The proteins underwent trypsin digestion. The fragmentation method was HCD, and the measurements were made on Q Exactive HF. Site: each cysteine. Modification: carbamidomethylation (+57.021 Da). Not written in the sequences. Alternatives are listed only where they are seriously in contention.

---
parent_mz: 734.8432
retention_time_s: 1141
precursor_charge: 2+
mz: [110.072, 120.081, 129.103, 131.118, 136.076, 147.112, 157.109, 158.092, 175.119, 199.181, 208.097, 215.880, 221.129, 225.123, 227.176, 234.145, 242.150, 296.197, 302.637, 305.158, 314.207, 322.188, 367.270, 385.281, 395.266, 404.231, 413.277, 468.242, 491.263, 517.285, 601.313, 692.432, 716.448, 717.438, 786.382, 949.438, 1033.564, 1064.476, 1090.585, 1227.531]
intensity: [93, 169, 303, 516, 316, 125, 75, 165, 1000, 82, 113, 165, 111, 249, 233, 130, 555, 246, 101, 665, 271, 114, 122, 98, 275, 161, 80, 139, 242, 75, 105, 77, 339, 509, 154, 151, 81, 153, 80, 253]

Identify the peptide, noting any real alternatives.
LQYDYGNFYASK - very strong

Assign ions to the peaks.
147.112: y1+
234.145: y2+
468.242: y4+
786.382: y7+
949.438: y8+
1064.476: y9+
1227.531: y10+
242.150: b2+
129.103: y1-H2O+
225.123: b2-NH3+
120.081: imm F
136.076: imm Y